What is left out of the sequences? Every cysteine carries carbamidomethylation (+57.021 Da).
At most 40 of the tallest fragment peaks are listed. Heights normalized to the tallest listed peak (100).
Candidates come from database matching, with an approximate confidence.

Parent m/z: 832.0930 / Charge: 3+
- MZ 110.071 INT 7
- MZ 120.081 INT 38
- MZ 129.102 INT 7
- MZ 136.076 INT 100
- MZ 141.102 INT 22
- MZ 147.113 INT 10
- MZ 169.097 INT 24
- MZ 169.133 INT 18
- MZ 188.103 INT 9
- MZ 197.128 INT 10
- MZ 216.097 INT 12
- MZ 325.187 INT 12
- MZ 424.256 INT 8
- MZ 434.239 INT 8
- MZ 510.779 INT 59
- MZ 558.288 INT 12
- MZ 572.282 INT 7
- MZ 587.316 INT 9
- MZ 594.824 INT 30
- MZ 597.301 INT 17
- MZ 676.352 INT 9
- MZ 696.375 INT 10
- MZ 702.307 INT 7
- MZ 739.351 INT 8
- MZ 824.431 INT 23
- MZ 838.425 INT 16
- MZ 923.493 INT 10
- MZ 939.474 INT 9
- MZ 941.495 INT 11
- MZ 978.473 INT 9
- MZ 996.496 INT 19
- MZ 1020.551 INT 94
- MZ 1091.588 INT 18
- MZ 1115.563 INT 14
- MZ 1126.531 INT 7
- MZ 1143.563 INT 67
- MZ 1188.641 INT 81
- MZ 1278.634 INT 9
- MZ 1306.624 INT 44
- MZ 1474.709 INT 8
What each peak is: 147.113 = y1, 434.239 = y3, 597.301 = y4, 696.375 = y5, 824.431 = y6, 923.493 = y7, 1020.551 = y8, 510.779 = y8++, 1091.588 = y9, 1188.641 = y10, 594.824 = y10++, 676.352 = y11++, 216.097 = b2, 739.351 = b6, 838.425 = b7, 939.474 = b8, 996.496 = b9, 1143.563 = b10, 572.282 = b10++, 1306.624 = b11, 1474.709 = b13, 129.102 = y1-H2O, 424.256 = b4-H2O, 978.473 = b9-H2O, 1126.531 = b10-NH3, 188.103 = a2, 1115.563 = a10, 1278.634 = a11, 141.102 = internal PA-CO, 169.097 = internal PA, 169.133 = internal PV-CO, 197.128 = internal PV, 325.187 = internal PVQ, 587.316 = internal PVQVY, 110.071 = immonium H, 120.081 = immonium F, 136.076 = immonium Y
Possible peptides:
1. NTLICHVTGFYPAPVQVYWTK (firm)
Mods: only the fixed ones
Chemical formula: C118H172N28O30S
Calculated monoisotopic mass: 2493.2515 Da
Intensity explained: 97%
Backbone bonds with an ion: 15 of 20
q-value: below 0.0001
Residues whose order the peaks leave open: N1-T2, L3-H6, W19-T20

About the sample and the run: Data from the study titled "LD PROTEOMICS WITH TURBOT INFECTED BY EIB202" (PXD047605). The specimen is from Scophthalmus maximus. Recorded for this sample: material: liver lipid droplets; time: 48 hours post-injection; treatment: PBS injection (control). The digestion used trypsin. Tandem mass spectra were obtained on Q Exactive HF by means of HCD fragmentation.